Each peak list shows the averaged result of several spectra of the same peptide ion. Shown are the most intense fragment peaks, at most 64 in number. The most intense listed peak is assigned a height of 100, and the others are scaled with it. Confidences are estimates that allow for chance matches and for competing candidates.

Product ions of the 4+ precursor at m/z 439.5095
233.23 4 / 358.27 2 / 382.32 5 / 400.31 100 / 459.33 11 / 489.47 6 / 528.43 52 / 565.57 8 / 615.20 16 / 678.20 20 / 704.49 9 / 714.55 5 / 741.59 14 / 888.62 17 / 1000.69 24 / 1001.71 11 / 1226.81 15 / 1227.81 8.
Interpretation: TAVEKPELFVLKPQR [probable]
PTMs: none
Formula: C81H135N21O22
Matched intensity: 76%
Bonds covered: 6 of 14
Order taken from the database: T1-E4, L8-L11, P13-R15
Fragment ions:
ion	m/z
y3-H2O	382.32
y3	400.31
y12-H2O+++	489.47
y4	528.43
y9++	565.57
y11++	678.20
y8	1000.69
y8 isotope	1001.71
y10	1226.81
b11	1227.81

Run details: The sample comes from Zea mays. Peptides were fragmented with HCD. Fragment tolerance: 0.5 m/z.